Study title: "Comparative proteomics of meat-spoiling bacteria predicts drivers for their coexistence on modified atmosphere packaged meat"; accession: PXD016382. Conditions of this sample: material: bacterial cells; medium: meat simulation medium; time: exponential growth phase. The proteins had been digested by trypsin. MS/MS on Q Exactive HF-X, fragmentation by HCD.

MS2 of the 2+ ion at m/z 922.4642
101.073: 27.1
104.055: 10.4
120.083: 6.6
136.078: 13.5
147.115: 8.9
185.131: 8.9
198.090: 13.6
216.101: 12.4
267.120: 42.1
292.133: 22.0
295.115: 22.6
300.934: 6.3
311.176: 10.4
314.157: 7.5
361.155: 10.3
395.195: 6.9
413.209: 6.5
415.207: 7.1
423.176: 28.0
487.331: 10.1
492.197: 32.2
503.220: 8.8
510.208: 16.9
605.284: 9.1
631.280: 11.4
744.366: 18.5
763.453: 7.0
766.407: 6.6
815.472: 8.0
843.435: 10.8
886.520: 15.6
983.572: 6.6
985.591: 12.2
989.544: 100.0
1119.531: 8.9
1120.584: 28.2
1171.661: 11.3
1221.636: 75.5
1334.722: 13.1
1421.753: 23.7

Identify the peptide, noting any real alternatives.
MYQSITMPEFEQLVK, 99%

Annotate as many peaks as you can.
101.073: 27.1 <Imm-Q>
104.055: 10.4 <Imm-M>
120.083: 6.6 <Imm-F>
136.078: 13.5 <Imm-Y>
147.115: 8.9 <y1>
185.131: 8.9 <?>
198.090: 13.6 <internal QS-18>
216.101: 12.4 <internal QS>
267.120: 42.1 <a2>
292.133: 22.0 <internal YQ>
295.115: 22.6 <b2>
300.934: 6.3 <?>
311.176: 10.4 <?>
314.157: 7.5 <?>
361.155: 10.3 <?>
395.195: 6.9 <?>
413.209: 6.5 <?>
415.207: 7.1 <?>
423.176: 28.0 <b3>
487.331: 10.1 <y4>
492.197: 32.2 <b4-18>
503.220: 8.8 <internal PEFE>
510.208: 16.9 <b4>
605.284: 9.1 <b5-18>
631.280: 11.4 <internal PEFEQ>
744.366: 18.5 <internal PEFEQL>
763.453: 7.0 <y6>
766.407: 6.6 <y13-18^2>
815.472: 8.0 <?>
843.435: 10.8 <?>
886.520: 15.6 <?>
983.572: 6.6 <?>
985.591: 12.2 <?>
989.544: 100.0 <y8>
1119.531: 8.9 <?>
1120.584: 28.2 <y9>
1171.661: 11.3 <?>
1221.636: 75.5 <y10>
1334.722: 13.1 <y11>
1421.753: 23.7 <y12>

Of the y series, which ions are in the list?
y1, y4, y6, y8, y9, y10, y11 and y12.